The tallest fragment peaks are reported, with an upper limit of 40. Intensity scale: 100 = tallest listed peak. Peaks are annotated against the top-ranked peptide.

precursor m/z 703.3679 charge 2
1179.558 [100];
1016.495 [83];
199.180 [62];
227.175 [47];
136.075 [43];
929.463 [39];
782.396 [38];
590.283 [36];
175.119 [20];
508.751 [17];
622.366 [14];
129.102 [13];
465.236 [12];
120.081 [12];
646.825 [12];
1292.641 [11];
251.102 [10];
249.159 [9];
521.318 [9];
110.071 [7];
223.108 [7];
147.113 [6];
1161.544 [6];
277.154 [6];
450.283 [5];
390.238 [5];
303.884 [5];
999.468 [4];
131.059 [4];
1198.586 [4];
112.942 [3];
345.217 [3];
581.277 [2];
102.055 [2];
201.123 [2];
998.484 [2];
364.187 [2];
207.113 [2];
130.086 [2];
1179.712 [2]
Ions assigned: y1 +R 175.119, y3 +FK 450.283, y4 +A 521.318, y5 +T 622.366, y6 +C(cam) 782.396, y7 +F 929.463, y7²⁺ 465.236, y8 +S 1016.495, y8²⁺ 508.751, y9 +Y 1179.558, y9²⁺ 590.283, y10 +L 1292.641, y10²⁺ 646.825, b2 +IL 227.175, b3 +Y 390.238, y8-H2O 998.484, y8-NH3 999.468, y9-H2O 1161.544, y9-H2O²⁺ 581.277, a2 199.180, int YS-CO 223.108, int LY-CO 249.159, int YS 251.102, int LY 277.154, int LYS 364.187, imm. F 120.081, imm. Y 136.075
What it could be:
#1 ILYSFC(cam)TAFKR (99%)
Modifications: carbamidomethylation on C6
Elemental formula: C66H100N16O16S
Precursor error: -0.8 ppm
Matched intensity: 92%
Bonds covered: 9 of 10
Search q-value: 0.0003
From protein: Rab GTPase-activating protein 1-like (RABGAP1L, Q5R372)
Species: Homo sapiens
Precursor neutral mass: 1404.721 Da

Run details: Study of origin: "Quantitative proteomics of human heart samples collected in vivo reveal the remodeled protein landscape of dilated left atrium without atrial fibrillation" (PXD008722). Derived from Homo sapiens. Recorded for this sample: material: right atrium biopsy; clinical group: mitral valve regurgitation; fraction: 8. The protease used was trypsin. Instrument = Q Exactive; fragmentation = HCD.